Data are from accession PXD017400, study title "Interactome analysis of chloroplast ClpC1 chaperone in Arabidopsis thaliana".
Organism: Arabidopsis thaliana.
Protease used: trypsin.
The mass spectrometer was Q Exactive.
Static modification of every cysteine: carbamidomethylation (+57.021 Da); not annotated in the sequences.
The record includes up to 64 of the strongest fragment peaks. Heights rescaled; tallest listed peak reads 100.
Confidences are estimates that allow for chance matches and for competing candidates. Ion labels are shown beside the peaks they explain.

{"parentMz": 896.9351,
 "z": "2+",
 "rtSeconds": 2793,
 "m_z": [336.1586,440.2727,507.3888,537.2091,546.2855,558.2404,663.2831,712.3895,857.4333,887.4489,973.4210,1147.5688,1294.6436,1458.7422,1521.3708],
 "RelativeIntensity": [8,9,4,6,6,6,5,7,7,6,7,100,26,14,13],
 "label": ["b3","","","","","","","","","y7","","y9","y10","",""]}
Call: STFYFPYWNFPPAR
Reliability: 0.90
PTMs: none; Monoisotopic mass: 1791.8409 Da; Error: +8.2 ppm; Cleavages seen: 4 of 13; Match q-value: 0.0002; Order not shown by the fragments: S1-F3, P6-Y7, W8-R14